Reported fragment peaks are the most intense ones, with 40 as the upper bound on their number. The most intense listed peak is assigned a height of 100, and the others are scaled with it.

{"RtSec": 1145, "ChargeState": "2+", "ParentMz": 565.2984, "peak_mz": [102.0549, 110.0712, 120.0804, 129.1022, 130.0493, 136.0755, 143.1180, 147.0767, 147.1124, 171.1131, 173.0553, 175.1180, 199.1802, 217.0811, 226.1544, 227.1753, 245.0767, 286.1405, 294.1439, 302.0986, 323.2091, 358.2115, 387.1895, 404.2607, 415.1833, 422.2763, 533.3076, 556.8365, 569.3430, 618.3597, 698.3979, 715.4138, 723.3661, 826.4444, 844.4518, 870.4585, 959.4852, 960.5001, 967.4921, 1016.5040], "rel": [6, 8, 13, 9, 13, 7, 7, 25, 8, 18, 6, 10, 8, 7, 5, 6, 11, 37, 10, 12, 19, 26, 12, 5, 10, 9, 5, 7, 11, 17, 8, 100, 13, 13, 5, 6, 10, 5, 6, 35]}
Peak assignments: 147.0767 [y1+], 294.1439 [y2+], 618.3597 [y5+], 715.4138 [y6+], 358.2115 [y6++], 844.4518 [y7+], 959.4852 [y8+], 1016.5040 [y9+], 171.1131 [b2+], 286.1405 [b3+], 415.1833 [b4+], 130.0493 [y1-NH3+], 826.4444 [y7-H2O+], 143.1180 [a2+], 387.1895 [a4+], 173.0553 [internal GD], 217.0811 [internal DE-CO], 226.1544 [internal PK], 245.0767 [internal DE], 302.0986 [internal GDE], 323.2091 [internal PPK], 422.2763 [internal PPKV], 569.3430 [internal PPKVF], 102.0549 [imm(E)], 120.0804 [imm(F)]
Best candidate: IGDEPPKVFQ (high, 99%)
Modifications: none; Calculated mass: 1128.5815 Da; Explained intensity: 80%; Protein's organism: Homo sapiens; Observed mass: 1128.582 Da; Termini: one end was not made by the enzyme; Residues whose order the peaks leave open: P6-V8

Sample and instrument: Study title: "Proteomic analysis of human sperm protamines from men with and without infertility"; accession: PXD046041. The sample originates from Homo sapiens. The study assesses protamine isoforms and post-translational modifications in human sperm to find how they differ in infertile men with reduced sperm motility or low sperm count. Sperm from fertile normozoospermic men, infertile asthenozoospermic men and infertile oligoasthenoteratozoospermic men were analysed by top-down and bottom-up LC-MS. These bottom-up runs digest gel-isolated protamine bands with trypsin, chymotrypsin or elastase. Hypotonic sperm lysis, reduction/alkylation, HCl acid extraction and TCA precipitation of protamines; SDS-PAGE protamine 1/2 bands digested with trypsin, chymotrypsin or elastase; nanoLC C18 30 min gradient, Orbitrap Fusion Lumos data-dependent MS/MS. Experimental condition: material: sperm; extract: acid-extracted protamines, gel bands of protamine 1 and 2. enzyme=trypsin. The experiment used Orbitrap Fusion Lumos as its mass spectrometer.